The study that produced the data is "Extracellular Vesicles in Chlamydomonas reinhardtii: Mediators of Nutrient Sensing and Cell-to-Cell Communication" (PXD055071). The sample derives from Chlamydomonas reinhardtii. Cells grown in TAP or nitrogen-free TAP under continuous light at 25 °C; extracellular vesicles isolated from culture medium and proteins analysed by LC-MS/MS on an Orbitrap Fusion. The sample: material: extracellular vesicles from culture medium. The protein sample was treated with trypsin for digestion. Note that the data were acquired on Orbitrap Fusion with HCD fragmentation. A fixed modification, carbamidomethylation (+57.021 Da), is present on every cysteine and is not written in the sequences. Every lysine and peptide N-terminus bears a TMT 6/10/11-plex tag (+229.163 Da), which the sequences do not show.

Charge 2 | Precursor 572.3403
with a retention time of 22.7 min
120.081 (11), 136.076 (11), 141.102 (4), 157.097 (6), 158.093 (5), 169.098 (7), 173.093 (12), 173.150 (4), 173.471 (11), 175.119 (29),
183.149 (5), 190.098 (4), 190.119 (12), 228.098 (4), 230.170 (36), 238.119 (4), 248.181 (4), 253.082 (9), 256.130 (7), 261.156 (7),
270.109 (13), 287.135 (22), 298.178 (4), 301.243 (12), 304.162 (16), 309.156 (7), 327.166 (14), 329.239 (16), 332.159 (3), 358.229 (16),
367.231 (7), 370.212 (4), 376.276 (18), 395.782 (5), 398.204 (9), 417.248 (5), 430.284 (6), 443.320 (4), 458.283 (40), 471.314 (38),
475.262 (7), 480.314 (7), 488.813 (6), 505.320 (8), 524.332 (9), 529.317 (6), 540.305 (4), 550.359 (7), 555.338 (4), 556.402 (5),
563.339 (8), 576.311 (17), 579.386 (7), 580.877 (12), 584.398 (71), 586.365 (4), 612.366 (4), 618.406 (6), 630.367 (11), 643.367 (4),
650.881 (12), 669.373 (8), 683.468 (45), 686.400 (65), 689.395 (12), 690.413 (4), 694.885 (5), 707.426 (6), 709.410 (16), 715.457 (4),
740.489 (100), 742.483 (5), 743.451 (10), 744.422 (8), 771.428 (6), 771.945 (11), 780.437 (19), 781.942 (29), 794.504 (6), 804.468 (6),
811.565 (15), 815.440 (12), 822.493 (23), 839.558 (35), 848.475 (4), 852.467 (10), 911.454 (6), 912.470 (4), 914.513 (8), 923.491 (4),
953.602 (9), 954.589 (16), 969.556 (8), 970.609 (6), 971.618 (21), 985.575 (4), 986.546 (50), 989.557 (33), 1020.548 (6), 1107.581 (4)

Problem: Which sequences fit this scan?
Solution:
1. VEPPGLFR (95%)

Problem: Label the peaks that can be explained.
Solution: 686.400: y6; 458.283: b2; 230.170: whole tag; 175.119: y1; 822.493: b6; 709.410: b5; 329.239: b1; 301.243: a1; 815.440: y7; 120.081: imm. F; 669.373: y6-NH3; 563.339: prec-H2O 2+; 969.556: b7; 475.262: y4-NH3; 794.504: a6; 430.284: a2; 158.093: y1-NH3; 555.338: b3

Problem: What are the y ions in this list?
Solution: y1, y6 and y7.

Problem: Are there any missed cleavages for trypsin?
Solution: None.

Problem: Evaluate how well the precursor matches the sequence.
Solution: Compared with the calculated m/z (572.3398), the error amounts to +0.8 ppm.

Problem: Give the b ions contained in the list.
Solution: b1, b2, b3, b5, b6 and b7.